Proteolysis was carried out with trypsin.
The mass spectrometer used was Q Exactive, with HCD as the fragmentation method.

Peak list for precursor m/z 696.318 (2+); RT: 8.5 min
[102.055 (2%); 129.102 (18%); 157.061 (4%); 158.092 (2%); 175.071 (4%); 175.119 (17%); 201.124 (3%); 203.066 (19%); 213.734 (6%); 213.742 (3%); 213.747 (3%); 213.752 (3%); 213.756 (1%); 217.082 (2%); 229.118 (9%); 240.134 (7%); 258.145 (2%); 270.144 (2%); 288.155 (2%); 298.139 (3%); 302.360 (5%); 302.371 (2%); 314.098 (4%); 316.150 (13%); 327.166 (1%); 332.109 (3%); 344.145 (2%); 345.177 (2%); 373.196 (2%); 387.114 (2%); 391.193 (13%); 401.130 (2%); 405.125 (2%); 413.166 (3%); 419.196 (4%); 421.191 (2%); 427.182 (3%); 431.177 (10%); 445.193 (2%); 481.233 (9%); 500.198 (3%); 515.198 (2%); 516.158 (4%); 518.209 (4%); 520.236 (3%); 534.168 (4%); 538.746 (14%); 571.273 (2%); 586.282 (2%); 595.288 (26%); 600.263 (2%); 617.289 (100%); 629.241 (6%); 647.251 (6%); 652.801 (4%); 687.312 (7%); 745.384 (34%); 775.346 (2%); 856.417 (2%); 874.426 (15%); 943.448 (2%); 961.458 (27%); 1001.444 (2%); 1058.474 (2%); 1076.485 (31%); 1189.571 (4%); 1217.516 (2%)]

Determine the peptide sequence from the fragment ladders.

Precursor neutral mass is 1390.621 Da (m/z 696.318, charge state 2+).

y ladder, starting at 19.018 for water plus a proton, read from the C-terminus:
y1 175.119: +156.101 = R
y3 391.193: +216.074 = a gap consistent with D + T, or E + S
y4 520.236: +129.043 = E
y5 617.289: +97.053 = P
y6 745.384: +128.095 = K
y7 874.426: +129.042 = E
y8 961.458: +87.032 = S
y9 1076.485: +115.027 = D
y10 1189.571: +113.086 = L/I
Subtract the last y ion from the whole peptide (MH+): 202.06 = a gap consistent with A + M, or D + S

In the b series, reading runs from the N-terminus and begins at a proton (1.007):
b2 203.066: +202.059 = a gap consistent with A + M, or D + S
b3 316.150: +113.084 = L/I
b4 431.177: +115.027 = D
b5 518.209: +87.032 = S
b6 647.251: +129.042 = E
b7 775.346: +128.095 = K
b9 1001.444: +226.098 = a gap consistent with E + P
b11 1217.516: +216.072 = a gap consistent with D + T, or E + S
Taking water and the last b ion from MH+ leaves 156.10 = R

That gives <202.059>LDSEKPE<216.072>R; these steps do not settle the rest. Mass does not tell L from I, so L stands for either.

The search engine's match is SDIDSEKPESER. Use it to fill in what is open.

SD accounts for the 202.059 gap (calc. 202.059).
SE accounts for the 216.072 gap (calc. 216.075).
Calculated mass 1390.621 Da; observed 1390.621 Da.

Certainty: 99%
Marked peaks: [(102.055, "immonium E"), (158.092, "y1-17"), (175.071, "a2"), (175.119, "y1"), (201.124, "internal DI-28"), (203.066, "b2"), (217.082, "internal SE"), (229.118, "internal DI"), (240.134, "internal EK-18"), (258.145, "internal EK"), (288.155, "a3"), (298.139, "b3-18"), (314.098, "internal DSE-18"), (316.150, "b3"), (327.166, "internal SEK-18"), (332.109, "internal DSE"), (344.145, "internal DID"), (345.177, "internal SEK"), (373.196, "y6^2"), (391.193, "y3"), (413.166, "b4-18"), (431.177, "b4"), (445.193, "internal IDSE"), (481.233, "y8^2"), (500.198, "b5-18"), (518.209, "b5"), (520.236, "y4"), (538.746, "y9^2"), (586.282, "y10-18^2"), (595.288, "y10^2"), (600.263, "y5-17"), (617.289, "y5"), (629.241, "b6-18"), (647.251, "b6"), (652.801, "y11^2"), (687.312, "parent-18^2"), (745.384, "y6"), (775.346, "b7"), (856.417, "y7-18"), (874.426, "y7"), (943.448, "y8-18"), (961.458, "y8"), (1001.444, "b9"), (1058.474, "y9-18"), (1076.485, "y9"), (1189.571, "y10"), (1217.516, "b11")]